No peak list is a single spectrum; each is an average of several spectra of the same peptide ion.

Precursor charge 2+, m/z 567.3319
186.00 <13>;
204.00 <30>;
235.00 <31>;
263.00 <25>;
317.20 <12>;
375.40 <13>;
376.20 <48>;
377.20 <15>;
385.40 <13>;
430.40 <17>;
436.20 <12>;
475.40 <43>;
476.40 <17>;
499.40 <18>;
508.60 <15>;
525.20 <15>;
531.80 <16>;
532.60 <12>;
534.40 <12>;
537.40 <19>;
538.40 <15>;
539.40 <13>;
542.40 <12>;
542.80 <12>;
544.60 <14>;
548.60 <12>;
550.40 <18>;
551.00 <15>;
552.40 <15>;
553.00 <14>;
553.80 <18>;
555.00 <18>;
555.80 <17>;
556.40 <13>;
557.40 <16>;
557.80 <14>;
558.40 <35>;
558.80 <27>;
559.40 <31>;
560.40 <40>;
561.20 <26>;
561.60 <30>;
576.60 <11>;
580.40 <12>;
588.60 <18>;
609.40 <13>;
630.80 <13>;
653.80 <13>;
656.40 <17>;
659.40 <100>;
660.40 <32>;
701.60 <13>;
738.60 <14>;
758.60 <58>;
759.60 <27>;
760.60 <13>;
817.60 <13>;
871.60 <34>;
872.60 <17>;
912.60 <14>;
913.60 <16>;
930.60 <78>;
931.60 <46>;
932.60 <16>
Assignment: DFLVTQLIGK
Confidence: firm, 99%
Modified residues: none
Elemental formula: C53H88N12O15
Monoisotopic mass: 1132.6492 Da
Share of listed intensity explained: 48%
Bonds covered: 6 of 9
Fragment annotation: 204.00 is y2, 235.00 is a2, 263.00 is b2, 317.20 is y3, 376.20 is b3, 377.20 is b3 M+1, 430.40 is y4, 475.40 is b4, 476.40 is b4 M+1, 659.40 is y6, 660.40 is y6 M+1, 758.60 is y7, 759.60 is y7 M+1, 817.60 is b7, 871.60 is y8, 872.60 is y8 M+1, 912.60 is b8-H2O, 913.60 is b8-NH3, 930.60 is b8, 931.60 is b8 M+1

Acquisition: The sample material stems from Danio rerio. Fragmentation = CID. Low-resolution MS/MS; allow 0.5 m/z on fragment masses.